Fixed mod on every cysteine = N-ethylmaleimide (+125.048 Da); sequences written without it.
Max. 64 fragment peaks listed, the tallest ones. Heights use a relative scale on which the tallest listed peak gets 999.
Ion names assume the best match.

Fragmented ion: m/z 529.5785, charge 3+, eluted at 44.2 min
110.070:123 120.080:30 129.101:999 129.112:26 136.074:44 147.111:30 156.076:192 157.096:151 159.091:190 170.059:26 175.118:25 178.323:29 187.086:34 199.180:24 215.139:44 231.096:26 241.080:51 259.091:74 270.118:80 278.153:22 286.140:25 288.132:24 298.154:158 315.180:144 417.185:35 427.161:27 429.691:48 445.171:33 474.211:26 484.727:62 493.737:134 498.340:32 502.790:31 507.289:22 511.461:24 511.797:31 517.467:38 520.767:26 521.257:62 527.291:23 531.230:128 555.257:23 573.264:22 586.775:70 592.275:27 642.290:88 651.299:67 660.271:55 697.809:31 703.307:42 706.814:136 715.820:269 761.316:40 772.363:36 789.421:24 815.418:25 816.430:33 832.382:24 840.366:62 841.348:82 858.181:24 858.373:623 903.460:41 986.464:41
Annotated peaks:
- imm H, 110.070
- imm F, 120.080
- a2, 129.101
- y1, 156.076
- b2, 157.096
- imm W, 159.091
- internal-TE, 231.096
- internal-EE-H2O, 241.080
- internal-EE, 259.091
- y2, 270.118
- b3, 286.140
- internal-WK, 315.180
- y3, 417.185
- internal-EEW-H2O, 427.161
- y8²⁺, 429.691
- internal-EEW, 445.171
- y4, 474.211
- y9-H2O²⁺, 484.727
- y9²⁺, 493.737
- y5, 531.230
- internal-EEWK, 573.264
- y10²⁺, 586.775
- y11-H2O²⁺, 642.290
- y11²⁺, 651.299
- y6, 660.271
- y12-H2O²⁺, 706.814
- y12²⁺, 715.820
- y7, 761.316
- y8-H2O, 840.366
- y8-NH3, 841.348
- y8, 858.373
- y9, 986.464
Match: GVEEWKPTEGGFNH, 99%
Formula: C71H99N19O23
Calculated monoisotopic mass: 1585.7161 Da
Precursor mass error: -1.5 ppm
Cleavages seen: 12 of 13
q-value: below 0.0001
Specificity: one end was not made by the enzyme
Stretches of unproven order: G1-V2

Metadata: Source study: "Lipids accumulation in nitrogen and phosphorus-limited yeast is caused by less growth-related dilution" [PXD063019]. Species listed for the study: Yarrowia lipolytica and Rhodotorula toruloides. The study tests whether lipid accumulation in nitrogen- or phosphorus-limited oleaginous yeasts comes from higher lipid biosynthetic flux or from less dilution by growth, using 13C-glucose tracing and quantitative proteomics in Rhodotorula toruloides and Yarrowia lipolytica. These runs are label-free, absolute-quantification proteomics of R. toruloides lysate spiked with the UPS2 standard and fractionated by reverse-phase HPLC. Conditions of this sample: strain: IFO0880; material: cells; method: label-free data-dependent acquisition, Orbitrap Fusion Lumos. Peptides were generated by digestion with trypsin. Fragmented using HCD.